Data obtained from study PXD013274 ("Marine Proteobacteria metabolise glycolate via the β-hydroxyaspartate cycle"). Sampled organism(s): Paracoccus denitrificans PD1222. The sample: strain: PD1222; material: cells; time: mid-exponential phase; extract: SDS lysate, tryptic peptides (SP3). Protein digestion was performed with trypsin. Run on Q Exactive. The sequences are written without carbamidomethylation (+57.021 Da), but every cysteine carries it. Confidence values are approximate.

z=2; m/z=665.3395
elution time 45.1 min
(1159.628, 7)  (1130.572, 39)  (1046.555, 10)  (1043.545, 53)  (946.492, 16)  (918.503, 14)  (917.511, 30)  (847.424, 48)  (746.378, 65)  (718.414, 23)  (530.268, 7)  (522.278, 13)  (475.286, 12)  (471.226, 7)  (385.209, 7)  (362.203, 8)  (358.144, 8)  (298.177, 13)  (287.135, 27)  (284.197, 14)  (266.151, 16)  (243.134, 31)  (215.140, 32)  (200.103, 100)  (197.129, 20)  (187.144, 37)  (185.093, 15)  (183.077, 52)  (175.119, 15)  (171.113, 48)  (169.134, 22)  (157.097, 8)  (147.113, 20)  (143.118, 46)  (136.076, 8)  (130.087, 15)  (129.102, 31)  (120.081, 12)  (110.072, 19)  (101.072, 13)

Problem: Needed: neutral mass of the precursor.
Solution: It is 1328.664 Da, since (m/z − 1.00728) × 2 gives that value.

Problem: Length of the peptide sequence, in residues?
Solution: Length: 12 residues.

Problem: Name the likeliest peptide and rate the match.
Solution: AQSPVTPEMIEK (prob. 0.99)

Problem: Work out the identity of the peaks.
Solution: 147.113 [y1], 746.378 [y6], 847.424 [y7], 946.492 [y8], 1043.545 [y9], 522.278 [y9++], 1130.572 [y10], 200.103 [b2], 287.135 [b3], 129.102 [y1-H2O], 130.087 [y1-NH3], 183.077 [b2-NH3], 157.097 [int SP-CO], 169.134 [int PV-CO], 185.093 [int SP], 197.129 [int PV], 215.140 [int IE-CO], 243.134 [int IE], 298.177 [int PVT], 358.144 [int PEM], 385.209 [int SPVT], 471.226 [int PEMI], 101.072 [imm. Q]
Likely interfering peptide: AVLEAQGSVLTNK/2 at m/z 665.37, with 171.113 [b2], 284.197 [b3], 362.203 [y3], 475.286 [y4], 718.414 [y7], 917.511 [y9], 1046.555 [y10], 1159.628 [y11]